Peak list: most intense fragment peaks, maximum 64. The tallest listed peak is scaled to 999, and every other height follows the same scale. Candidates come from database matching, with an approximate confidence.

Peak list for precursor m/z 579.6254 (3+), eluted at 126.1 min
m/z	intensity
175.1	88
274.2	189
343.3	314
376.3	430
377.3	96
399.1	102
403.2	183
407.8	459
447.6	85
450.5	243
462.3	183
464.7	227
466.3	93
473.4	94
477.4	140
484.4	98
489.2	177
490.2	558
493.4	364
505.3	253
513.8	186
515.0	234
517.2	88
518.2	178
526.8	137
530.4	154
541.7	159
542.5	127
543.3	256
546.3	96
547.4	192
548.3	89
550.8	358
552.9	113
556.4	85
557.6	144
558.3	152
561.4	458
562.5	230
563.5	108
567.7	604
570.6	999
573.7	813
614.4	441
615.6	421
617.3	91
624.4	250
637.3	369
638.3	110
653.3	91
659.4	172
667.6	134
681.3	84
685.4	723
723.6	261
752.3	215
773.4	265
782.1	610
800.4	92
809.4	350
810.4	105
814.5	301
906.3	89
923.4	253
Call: [TMT6plex]-AIEAAENGDFSEVR
Match probability: 99%
Lower-ranked matches: none
Modifications: a TMT 6/10/11-plex tag on the N-terminus; Theoretical neutral mass: 1735.8580 Da; Backbone bonds with an ion: 11 of 13; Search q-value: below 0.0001; Order not fixed by the main ion series: A1-E3
Peak assignments: {"175.1": "y1", "274.2": "y2", "403.2": "y3", "462.3": "y8++", "464.7": "b7++", "484.4": "b8-H2O++", "490.2": "y4", "493.4": "b8++", "526.8": "y9++", "543.3": "b3", "550.8": "b9++", "573.7": "parent-H2O+++", "614.4": "b4", "624.4": "b10++", "637.3": "y5", "638.3": "y5 isotope", "685.4": "b5", "752.3": "y6", "782.1": "b13++", "809.4": "y7", "810.4": "y7 isotope", "814.5": "b6", "923.4": "y8"}

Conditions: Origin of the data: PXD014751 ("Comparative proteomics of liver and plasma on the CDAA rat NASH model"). The biological material was derived from Rattus norvegicus. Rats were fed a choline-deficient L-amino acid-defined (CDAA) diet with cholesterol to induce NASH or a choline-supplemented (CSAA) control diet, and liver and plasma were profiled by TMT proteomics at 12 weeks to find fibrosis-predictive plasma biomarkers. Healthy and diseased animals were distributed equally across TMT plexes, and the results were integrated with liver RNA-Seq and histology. Digest: trypsin. Run on Orbitrap Fusion Lumos, fragmented with CID. Fragments were measured at unit resolution, so match them within 0.5 m/z.